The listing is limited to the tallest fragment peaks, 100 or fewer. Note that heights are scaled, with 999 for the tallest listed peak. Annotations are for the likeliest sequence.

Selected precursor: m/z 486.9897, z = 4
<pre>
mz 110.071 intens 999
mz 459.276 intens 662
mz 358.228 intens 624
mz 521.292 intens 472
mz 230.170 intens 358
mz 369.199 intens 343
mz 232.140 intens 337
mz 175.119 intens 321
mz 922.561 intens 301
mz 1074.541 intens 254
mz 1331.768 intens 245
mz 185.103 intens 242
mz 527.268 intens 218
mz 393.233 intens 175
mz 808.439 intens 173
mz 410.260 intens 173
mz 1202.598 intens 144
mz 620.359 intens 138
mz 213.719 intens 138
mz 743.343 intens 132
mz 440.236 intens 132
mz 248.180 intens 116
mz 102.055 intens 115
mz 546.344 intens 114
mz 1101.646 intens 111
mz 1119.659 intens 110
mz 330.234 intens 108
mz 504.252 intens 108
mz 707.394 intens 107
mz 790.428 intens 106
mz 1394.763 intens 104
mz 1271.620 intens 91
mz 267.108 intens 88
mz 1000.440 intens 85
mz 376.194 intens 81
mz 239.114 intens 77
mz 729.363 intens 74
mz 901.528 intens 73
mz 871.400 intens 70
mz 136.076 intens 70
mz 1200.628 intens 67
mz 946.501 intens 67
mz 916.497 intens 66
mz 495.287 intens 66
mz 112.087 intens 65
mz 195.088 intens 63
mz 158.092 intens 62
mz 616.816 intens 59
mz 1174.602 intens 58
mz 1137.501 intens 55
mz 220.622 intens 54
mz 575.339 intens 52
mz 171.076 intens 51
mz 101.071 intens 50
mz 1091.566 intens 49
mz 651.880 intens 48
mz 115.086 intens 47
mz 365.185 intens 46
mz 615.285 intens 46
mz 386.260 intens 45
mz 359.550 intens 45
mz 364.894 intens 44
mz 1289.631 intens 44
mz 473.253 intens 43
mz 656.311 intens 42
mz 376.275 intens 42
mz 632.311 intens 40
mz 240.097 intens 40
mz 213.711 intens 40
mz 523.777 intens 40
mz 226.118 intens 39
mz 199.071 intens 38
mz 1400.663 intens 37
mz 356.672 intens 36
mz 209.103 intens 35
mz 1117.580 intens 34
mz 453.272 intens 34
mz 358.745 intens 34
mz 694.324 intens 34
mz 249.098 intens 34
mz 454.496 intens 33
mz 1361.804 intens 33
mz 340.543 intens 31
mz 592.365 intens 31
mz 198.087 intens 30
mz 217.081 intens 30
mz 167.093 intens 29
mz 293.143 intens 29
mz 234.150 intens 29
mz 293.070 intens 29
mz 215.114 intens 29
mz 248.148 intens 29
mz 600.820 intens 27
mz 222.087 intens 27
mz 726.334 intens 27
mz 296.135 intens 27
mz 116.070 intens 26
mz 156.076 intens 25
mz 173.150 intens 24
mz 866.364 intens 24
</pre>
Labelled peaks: 175.119 = y(1), 232.140 = y(2), 369.199 = y(3), 185.103 = y(3)++, 440.236 = y(4), 220.622 = y(4)++, 527.268 = y(5), 656.311 = y(6), 743.343 = y(7), 871.400 = y(8), 1000.440 = y(9), 1137.501 = y(10), 393.233 = b(1), 521.292 = b(2), 620.359 = b(3), 707.394 = b(4), 808.439 = b(5), 473.253 = b(6)++, 1074.541 = b(7), 1202.598 = b(8), 1289.631 = b(9), 158.092 = y(1)-NH3, 215.114 = y(2)-NH3, 790.428 = b(5)-H2O, 1271.620 = b(9)-H2O, 1400.663 = b(10)-H2O, 592.365 = a(3), 1174.602 = a(8), 167.093 = int. HG-CO, 195.088 = int. HG, 199.071 = int. SE-H2O, 209.103 = int. AH, 217.081 = int. SE, 239.114 = int. TH, 249.098 = int. HE-H2O, 267.108 = int. HE, 296.135 = int. SAH, 101.071 = imm Q, 102.055 = imm E, 110.071 = imm H, 112.087 = imm R-NH3, 136.076 = imm Y, 230.170 = whole tag
Proposed sequence: (tmt)-YQVSTHEQSESAHGR [99%]
Molecular formula: C78[13C]4H126N25[15N]O29; Calculated mass: 1943.9289 Da; Share of listed intensity explained: 56%; Source protein: Filaggrin (FLG, P20930); Species: Homo sapiens; Measured neutral mass: 1943.930 Da

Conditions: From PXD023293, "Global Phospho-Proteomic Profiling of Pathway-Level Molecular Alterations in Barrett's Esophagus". The sample analysed here came from Homo sapiens. Sample conditions: material: esophageal biopsy; multiplexed: Barrett's esophagus, paired adjacent normal and non-Barrett's control biopsies. The sample was digested using trypsin. Source instrument: Q Exactive HF-X. These are deconvoluted peaks, so an ion of higher charge, the precursor included, can appear at its 1+ m/z.